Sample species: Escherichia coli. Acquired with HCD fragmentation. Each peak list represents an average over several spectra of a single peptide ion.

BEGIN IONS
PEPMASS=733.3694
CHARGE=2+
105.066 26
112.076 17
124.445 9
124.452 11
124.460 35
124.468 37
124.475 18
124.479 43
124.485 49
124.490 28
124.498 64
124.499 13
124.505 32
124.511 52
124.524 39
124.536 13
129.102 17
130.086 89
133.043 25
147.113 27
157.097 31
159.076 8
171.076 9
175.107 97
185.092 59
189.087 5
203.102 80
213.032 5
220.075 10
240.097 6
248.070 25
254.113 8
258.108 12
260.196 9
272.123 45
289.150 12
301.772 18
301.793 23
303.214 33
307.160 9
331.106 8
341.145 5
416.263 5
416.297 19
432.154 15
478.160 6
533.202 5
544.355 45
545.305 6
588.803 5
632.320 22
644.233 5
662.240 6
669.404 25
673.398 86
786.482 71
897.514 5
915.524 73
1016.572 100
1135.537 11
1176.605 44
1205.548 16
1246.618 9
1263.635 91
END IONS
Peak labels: 147.113 = y1 +K | 303.214 = y2 +R | 416.297 = y3 +L | 544.355 = y4 +Q | 673.398 = y5 +E | 786.482 = y6 +I | 915.524 = y7 +E | 1016.572 = y8 +T | 1176.605 = y9 +C[Carbamidomethyl] | 588.803 = y9++ | 1263.635 = y10 +S | 632.320 = y10++ | 203.102 = b2 +TT | 129.102 = y1-H2O | 130.086 = y1-NH3 | 897.514 = y7-H2O | 1246.618 = y10-NH3 | 185.092 = b2-H2O | 272.123 = b3-H2O | 432.154 = b4-H2O | 533.202 = b5-H2O | 662.240 = b6-H2O | 175.107 = a2 | 171.076 = int. TS-H2O | 189.087 = int. TS | 220.075 = int. SC[Carbamidomethyl]-CO | 240.097 = int. EQ-H2O | 248.070 = int. SC[Carbamidomethyl] | 258.108 = int. EQ | 478.160 = int. SC[Carbamidomethyl]TE | 133.043 = C(cam) immonium
Top hit: TTSC[Carbamidomethyl]TEIEQLRK
Confidence in the match: 0.99
Alternatives: none
Mods: carbamidomethylation on C4 | Matched intensity: 62% | Taxon: Escherichia coli